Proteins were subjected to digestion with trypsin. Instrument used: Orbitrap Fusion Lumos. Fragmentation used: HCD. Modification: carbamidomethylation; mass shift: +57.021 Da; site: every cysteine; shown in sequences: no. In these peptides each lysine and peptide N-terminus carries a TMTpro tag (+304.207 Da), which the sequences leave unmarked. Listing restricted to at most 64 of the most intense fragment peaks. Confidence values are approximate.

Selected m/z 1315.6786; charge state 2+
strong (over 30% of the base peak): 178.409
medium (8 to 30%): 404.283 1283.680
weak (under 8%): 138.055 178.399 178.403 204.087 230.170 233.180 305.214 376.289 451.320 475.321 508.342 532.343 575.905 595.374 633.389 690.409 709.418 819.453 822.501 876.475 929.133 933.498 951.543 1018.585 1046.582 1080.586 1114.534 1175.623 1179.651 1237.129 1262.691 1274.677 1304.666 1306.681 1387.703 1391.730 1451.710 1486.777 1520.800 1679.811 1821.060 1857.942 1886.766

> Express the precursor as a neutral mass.
The calculation (m/z − 1.00728) × 2 returns 2629.343 Da.

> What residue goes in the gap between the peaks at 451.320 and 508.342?
gap=57.022; residue=glycine (G); residue mass=57.021

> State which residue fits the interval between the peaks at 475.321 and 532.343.
That is a gap of 57.022, so it matches glycine (G) (residue mass 57.021).

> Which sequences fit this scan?
VAGTGEGGLEEM(ox)VEELNSGK
Match probability: 99%

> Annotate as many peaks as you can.
y1	451.320
y2	508.342
y3	595.374
y4	709.418
y5	822.501
y6	951.543
y7	1080.586
y8	1179.651
b1	404.283
b2	475.321
b3	532.343
b4	633.389
b5	690.409
b6	819.453
b7	876.475
b8	933.498
b9	1046.582
b10	1175.623
b11	1304.666
b12	1451.710
b14	1679.811
y9-64	1262.691
y10-64	1391.730
b12-64	1387.703
b13-64	1486.777
b16-64	1857.942
a1	376.289
a9	1018.585
precursor-64^2	1283.680
precursor-18^2	1306.681
tag ion	305.214

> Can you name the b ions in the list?
b1, b2, b3, b4, b5, b6, b7, b8, b9, b10, b11, b12 and b14.

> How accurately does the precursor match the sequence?
Calc. m/z 1315.6774, error +0.9 ppm.